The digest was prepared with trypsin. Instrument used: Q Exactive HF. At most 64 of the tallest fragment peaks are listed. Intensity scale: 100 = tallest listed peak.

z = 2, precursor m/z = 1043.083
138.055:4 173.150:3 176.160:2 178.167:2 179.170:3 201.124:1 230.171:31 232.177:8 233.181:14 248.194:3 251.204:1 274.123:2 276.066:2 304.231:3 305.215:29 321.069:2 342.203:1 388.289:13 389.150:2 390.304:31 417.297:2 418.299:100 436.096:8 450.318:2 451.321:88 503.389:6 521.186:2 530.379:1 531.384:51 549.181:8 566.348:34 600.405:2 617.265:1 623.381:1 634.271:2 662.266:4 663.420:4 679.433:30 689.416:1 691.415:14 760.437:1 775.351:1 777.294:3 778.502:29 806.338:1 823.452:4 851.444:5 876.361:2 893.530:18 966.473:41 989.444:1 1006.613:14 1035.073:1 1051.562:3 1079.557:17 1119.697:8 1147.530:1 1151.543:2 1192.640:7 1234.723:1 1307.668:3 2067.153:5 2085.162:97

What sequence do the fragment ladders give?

At charge 2+, a precursor m/z of 1043.083 gives a neutral mass of 2084.151 Da.

Reading the y ions from the C-terminus, with water plus a proton (19.018) as the start:
y1 451.321: +432.303 = K(+304.21)
y2 566.348: +115.027 = D
y3 679.433: +113.085 = L/I
y4 778.502: +99.069 = V
y5 893.530: +115.028 = D
y6 1006.613: +113.083 = L/I
y7 1119.697: +113.084 = L/I
y8 1234.723: +115.026 = D
The gap from the last y ion to the whole peptide (MH+) is 850.44, which corresponds to an unassigned stretch

b ladder, read from the N-terminal end, beginning with a proton (1.007):
b1 418.299: +417.292 = L/I with the terminal +304.21
b2 531.384: +113.085 = L/I
b3 691.415: +160.031 = C(+57.02)
b4 851.444: +160.029 = C(+57.02)
b5 966.473: +115.029 = D
b6 1079.557: +113.084 = L/I
b7 1192.640: +113.083 = L/I
b8 1307.668: +115.028 = D

So the match is (+304.21)-LIC(+57.02)C(+57.02)DILDVLDK(+304.21), and its mass works out to 2084.151 Da. The mass differences alone cannot distinguish L from I.

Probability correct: 99%
Fragment matches: 274.123 (IC(+57.02) internal) | 276.066 (C(+57.02)D internal) | 305.215 (intact tag) | 321.069 (C(+57.02)C(+57.02) internal) | 342.203 (DIL internal) | 389.150 (C(+57.02)DI internal) | 390.304 (a1) | 418.299 (b1) | 436.096 (C(+57.02)C(+57.02)D internal) | 451.321 (y1) | 503.389 (a2) | 531.384 (b2) | 549.181 (IC(+57.02)C(+57.02)D internal) | 566.348 (y2) | 663.420 (a3) | 679.433 (y3) | 691.415 (b3) | 778.502 (y4) | 823.452 (a4) | 851.444 (b4) | 893.530 (y5) | 966.473 (b5) | 1006.613 (y6) | 1051.562 (a6) | 1079.557 (b6) | 1119.697 (y7) | 1192.640 (b7) | 1234.723 (y8) | 1307.668 (b8) | 2085.162 (p)